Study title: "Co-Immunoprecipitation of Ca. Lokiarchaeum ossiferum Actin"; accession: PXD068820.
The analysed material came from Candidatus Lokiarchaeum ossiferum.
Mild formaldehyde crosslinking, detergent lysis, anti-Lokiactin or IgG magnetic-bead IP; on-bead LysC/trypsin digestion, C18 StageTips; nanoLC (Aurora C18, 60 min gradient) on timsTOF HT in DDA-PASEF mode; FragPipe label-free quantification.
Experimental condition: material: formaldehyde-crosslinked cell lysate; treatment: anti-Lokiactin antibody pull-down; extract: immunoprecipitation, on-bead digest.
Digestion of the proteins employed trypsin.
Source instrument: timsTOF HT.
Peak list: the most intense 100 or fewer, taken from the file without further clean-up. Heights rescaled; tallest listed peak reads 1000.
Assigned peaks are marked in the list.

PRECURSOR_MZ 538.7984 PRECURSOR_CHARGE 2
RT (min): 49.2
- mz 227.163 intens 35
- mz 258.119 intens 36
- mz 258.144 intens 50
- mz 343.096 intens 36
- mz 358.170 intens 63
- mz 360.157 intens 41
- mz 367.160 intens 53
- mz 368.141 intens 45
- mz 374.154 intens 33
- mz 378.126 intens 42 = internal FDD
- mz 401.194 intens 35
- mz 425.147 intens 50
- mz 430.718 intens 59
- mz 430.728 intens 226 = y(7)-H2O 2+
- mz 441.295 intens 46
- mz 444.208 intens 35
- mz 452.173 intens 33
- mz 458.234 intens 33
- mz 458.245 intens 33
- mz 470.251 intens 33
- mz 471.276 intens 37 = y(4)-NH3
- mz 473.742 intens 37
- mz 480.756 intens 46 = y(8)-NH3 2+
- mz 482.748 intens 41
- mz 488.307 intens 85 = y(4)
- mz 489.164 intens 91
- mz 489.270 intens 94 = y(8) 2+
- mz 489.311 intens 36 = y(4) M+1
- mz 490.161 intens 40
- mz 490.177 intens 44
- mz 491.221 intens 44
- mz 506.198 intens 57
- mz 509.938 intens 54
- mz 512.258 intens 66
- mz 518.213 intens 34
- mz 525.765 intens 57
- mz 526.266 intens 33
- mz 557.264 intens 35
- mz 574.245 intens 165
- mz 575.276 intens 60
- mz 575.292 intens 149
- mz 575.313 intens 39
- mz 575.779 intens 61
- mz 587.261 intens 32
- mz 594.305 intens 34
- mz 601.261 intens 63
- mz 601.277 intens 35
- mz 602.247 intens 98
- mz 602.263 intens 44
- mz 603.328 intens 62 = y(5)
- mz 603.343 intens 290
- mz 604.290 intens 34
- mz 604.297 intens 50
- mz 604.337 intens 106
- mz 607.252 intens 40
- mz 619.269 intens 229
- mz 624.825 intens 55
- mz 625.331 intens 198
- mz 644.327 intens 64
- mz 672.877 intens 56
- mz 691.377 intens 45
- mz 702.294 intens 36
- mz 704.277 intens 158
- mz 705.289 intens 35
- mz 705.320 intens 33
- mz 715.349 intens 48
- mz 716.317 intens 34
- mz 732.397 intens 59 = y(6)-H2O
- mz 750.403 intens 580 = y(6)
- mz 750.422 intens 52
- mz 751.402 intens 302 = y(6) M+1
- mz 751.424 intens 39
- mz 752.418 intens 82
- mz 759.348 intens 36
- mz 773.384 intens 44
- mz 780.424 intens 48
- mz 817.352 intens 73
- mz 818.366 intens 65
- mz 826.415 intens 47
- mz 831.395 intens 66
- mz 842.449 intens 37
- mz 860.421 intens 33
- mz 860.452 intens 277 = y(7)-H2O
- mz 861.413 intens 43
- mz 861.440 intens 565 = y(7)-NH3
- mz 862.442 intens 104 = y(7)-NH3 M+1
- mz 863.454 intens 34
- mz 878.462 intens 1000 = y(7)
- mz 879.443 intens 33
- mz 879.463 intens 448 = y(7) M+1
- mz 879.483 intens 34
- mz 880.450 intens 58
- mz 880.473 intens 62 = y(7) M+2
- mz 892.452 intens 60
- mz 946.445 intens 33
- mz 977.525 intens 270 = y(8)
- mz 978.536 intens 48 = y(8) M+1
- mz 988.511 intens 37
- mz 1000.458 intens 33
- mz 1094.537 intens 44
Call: VVQFDDLLK [99%]
Mods: none
Chemical formula: C50H81N11O15
Precursor error: -8.5 ppm
Matched intensity: 48%
Species: Candidatus Lokiarchaeum